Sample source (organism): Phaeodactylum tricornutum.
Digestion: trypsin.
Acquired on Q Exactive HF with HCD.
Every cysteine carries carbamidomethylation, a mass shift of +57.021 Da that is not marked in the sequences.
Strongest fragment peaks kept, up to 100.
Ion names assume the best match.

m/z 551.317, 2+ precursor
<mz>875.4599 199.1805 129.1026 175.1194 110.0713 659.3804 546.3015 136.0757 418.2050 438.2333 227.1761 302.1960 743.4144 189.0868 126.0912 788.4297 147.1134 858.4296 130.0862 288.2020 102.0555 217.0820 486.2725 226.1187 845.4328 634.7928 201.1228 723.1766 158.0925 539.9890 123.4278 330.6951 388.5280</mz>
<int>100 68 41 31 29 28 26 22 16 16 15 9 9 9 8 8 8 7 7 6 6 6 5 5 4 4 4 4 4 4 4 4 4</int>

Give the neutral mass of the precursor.
The neutral mass is 1100.619 Da, from (m/z − 1.00728) × 2.

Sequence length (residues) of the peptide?
Number of residues: 9.

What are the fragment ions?
175.12 [y(1) +R] | 418.21 [y(3) +NE] | 546.30 [y(4) +K] | 659.38 [y(5) +I] | 788.43 [y(6) +E] | 875.46 [y(7) +S] | 438.23 [y(7)++] | 227.18 [b(2) +II] | 158.09 [y(1)-NH3] | 858.43 [y(7)-NH3] | 199.18 [a(2)] | 189.09 [internal SE-CO] | 201.12 [internal IS] | 217.08 [internal SE] | 102.06 [immonium E]

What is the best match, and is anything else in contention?
IISEIKNER (99%)

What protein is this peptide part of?
Uncharacterized protein (PTTT1_LOCUS42390, A0A8J9T3K4), residues 159 to 167.

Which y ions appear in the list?
y1, y3, y4, y5, y6 and y7.

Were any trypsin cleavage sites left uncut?
Cleavage was missed after K6, for a total of 1.